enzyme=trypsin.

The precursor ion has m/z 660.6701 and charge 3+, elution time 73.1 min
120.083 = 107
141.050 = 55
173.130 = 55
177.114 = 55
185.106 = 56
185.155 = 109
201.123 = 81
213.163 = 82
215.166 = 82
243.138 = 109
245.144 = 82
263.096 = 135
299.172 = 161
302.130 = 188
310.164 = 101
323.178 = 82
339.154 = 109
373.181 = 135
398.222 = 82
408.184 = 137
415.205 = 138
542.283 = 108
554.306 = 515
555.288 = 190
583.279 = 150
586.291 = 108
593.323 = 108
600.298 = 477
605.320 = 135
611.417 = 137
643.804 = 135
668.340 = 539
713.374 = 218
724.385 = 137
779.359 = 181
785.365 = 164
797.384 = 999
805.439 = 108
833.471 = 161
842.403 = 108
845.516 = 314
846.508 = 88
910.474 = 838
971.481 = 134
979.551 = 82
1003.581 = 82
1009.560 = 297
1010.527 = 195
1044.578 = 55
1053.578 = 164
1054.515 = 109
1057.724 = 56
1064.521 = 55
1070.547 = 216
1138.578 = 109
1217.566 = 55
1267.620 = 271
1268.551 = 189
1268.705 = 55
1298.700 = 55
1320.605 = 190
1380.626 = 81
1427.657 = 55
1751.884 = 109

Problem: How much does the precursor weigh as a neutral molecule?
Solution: 1978.988 Da [(m/z − 1.00728) × 3].

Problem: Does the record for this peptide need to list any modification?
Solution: No, none to report.

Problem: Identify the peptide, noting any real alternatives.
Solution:
1. SDVLNALEEVIENPFYK 99%

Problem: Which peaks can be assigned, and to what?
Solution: y(4) at 554.306; y(5) at 668.340; y(6) at 797.384; y(7) at 910.474; y(9) at 1138.578; y(10) at 1267.620; b(3) at 302.130; b(6) at 600.298; b(7) at 713.374; b(9) at 971.481; b(10) at 1070.547; y(6)-H2O at 779.359; b(6)-NH3 at 583.279; LNA internal at 299.172; imm. F at 120.083

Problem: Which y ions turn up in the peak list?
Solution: y4, y5, y6, y7, y9 and y10.

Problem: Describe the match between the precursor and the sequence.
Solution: Using the theoretical m/z of 660.6702, one obtains an error of -0.2 ppm.

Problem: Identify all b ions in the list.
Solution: b3, b6, b7, b9 and b10.

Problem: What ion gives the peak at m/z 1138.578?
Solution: At m/z 1138.578: y(9), corresponding to the last 9 residues (EVIENPFYK), charge 1+.